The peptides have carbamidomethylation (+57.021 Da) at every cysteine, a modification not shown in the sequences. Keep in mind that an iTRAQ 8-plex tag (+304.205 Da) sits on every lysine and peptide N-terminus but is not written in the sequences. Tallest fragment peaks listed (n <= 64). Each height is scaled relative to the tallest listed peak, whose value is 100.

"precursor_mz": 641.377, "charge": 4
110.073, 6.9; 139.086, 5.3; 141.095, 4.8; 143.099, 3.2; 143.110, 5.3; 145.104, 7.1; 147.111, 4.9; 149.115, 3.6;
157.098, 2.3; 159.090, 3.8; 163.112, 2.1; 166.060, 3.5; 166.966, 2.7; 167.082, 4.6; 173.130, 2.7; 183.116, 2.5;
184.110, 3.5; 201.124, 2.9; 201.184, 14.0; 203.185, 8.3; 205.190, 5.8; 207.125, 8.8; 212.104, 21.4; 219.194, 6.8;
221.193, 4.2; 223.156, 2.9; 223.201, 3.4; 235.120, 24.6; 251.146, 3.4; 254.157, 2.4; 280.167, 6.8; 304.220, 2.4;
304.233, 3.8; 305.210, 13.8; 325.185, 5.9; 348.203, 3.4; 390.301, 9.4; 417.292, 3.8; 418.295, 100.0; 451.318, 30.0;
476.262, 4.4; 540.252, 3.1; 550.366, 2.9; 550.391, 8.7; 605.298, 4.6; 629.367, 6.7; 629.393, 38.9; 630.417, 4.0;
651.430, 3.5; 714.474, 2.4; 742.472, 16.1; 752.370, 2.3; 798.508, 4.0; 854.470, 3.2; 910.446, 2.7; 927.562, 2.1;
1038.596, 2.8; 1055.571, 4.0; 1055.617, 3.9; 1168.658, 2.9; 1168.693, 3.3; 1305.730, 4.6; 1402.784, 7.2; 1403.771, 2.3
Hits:
1. IPNILSAFPHLQEFTVK: high
Modified residues: only the fixed ones | Calculated mass: 2561.4831 Da | Matched intensity: 67% | Backbone bonds with an ion: 13 of 16 | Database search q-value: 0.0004 | Order not shown by the fragments: P2-N3, S6-F8
Peak assignments:
ion	m/z
imm H	110.07
internal PN-CO	184.11
internal LS	201.12
internal PH-CO	207.13
internal PN	212.10
internal PH	235.12
intact tag	305.21
internal PNI	325.19
internal PHL	348.20
a1+	390.30
b1+	418.30
y1+	451.32
internal PHLQ	476.26
y2+	550.39
b3+	629.39
y3+	651.43
b4+	742.47
internal PHLQEF	752.37
y4+	798.51
y12++	854.47
y5+	927.56
y6-NH3+	1038.60
y6+	1055.62
y7+	1168.69
y8+	1305.73
y9+	1402.78

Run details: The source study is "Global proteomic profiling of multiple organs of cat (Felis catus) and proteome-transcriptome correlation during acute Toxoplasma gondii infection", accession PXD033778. Organism(s): Felis catus. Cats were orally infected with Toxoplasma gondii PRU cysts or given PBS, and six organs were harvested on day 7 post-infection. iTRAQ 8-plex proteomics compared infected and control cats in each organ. The sample: time: 7 days post-infection. The proteins were cleaved with trypsin. Instrument of acquisition: TripleTOF 5600.